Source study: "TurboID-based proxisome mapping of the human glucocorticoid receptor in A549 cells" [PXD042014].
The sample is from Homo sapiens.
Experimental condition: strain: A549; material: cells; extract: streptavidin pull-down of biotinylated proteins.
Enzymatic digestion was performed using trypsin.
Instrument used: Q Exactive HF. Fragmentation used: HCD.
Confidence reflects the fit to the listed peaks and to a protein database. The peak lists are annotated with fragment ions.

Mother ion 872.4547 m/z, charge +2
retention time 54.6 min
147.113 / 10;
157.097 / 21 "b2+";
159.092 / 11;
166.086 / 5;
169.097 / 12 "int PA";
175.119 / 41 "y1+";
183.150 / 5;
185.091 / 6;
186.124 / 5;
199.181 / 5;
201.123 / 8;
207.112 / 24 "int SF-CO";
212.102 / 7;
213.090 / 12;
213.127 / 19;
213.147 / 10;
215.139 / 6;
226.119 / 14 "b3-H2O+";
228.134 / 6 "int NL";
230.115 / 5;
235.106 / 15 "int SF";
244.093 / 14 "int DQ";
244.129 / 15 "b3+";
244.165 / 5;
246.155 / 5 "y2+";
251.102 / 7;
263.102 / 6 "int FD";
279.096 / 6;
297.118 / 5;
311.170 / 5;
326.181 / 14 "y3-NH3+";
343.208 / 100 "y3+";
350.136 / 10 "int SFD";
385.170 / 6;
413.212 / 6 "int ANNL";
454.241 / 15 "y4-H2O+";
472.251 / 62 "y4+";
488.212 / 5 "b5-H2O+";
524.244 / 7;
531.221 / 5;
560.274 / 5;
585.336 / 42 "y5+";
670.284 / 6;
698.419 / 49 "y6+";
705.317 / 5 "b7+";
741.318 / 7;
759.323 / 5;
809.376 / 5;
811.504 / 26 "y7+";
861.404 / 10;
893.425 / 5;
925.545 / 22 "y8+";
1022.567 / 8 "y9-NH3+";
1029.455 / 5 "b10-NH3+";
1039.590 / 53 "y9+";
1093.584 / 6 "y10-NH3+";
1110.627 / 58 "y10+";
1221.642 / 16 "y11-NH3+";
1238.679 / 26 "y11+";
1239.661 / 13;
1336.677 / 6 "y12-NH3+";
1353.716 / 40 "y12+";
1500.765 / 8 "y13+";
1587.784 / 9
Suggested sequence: GVSFDQANNLLIEPAR
Estimated confidence: 0.99
Theoretical neutral mass: 1742.8951 Da
Mass error: -0.2 ppm
Bond coverage: 14 of 15
From protein: Protein scribble homolog (SCRIB, Q14160)
Taxon: Homo sapiens
Measured neutral mass: 1742.895 Da